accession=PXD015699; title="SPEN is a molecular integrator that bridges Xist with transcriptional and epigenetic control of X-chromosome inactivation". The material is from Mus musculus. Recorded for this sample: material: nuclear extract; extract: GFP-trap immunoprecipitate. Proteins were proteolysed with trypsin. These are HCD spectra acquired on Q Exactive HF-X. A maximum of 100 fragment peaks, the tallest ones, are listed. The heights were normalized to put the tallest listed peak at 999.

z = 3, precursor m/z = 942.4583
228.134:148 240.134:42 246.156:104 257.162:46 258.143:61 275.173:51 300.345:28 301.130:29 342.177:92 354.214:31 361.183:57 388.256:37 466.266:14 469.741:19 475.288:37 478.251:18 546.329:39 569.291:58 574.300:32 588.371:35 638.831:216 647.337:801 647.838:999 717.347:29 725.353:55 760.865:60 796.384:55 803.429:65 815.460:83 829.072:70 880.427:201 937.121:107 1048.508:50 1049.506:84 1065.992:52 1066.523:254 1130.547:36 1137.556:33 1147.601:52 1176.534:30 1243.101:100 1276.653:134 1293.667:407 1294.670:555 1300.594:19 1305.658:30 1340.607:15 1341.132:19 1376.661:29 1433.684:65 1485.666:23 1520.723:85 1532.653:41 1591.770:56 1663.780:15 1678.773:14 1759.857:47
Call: LNNPQKNEQPAASGNDSEKEQASLQK 0.99
Molecular formula: C115H189N37O46 | Error: -2.0 ppm | Bonds covered: 16 of 25 | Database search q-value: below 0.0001 | Protein: Aurora kinase A (Aurka, P97477) | Protein positions: 85-110 | Protein's organism: Mus musculus | Measured neutral mass: 2824.353 Da
Marked peaks: 228.134: b2, 240.134: internal-PAA, 257.162: y2-18, 258.143: y2-17, 275.173: y2, 342.177: b3, 354.214: internal-PQK, 388.256: y3, 466.266: y8^2, 469.741: b8^2, 475.288: y4, 546.329: y5, 574.300: y10^2, 717.347: y13^2, 725.353: b14^2, 760.865: y14^2, 796.384: y15^2, 803.429: y7, 880.427: y17^2, 1048.508: b9-18, 1049.506: b9-17, 1065.992: y20^2, 1066.523: b9, 1147.601: y10, 1305.658: b12, 1376.661: y12, 1433.684: y13, 1520.723: y14, 1591.770: y15, 1678.773: b16, 1759.857: y17